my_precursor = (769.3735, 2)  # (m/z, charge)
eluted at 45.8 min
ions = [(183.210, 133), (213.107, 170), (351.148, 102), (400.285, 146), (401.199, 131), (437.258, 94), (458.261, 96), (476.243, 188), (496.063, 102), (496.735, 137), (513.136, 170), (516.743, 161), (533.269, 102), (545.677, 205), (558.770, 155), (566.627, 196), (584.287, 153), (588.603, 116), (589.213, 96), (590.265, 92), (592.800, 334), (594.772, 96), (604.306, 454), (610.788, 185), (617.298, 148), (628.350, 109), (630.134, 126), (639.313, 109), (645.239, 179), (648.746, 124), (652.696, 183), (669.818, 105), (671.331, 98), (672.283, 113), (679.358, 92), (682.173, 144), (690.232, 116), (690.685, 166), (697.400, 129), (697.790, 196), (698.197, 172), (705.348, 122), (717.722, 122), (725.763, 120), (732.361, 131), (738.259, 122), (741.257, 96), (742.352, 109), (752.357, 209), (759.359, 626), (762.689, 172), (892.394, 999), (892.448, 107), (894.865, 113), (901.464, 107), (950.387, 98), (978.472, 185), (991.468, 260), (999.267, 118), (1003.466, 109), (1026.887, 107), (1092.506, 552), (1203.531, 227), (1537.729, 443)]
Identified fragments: 476.243 (y4), 533.269 (y5), 604.306 (y6), 732.361 (y7), 892.394 (y8), 991.468 (y9), 1092.506 (y10), 610.788 (y11++), 1203.531 (y11-NH3), 628.350 (b6-H2O)
Putative peptide: FGLQTVC(+57.02)QAGTEAR (confidence 99%)
Mods: carbamidomethylation on C7
Chemical formula: C64H104N20O22S
Calculated mass: 1536.7355 Da
Precursor error: -2.0 ppm
Explained intensity: 28%
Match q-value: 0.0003
Residues whose order the peaks leave open: F1-L3, T11-R14

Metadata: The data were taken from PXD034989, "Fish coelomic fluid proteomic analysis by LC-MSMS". Proteins were proteolysed with trypsin. Tandem mass spectra were obtained on timsTOF Pro.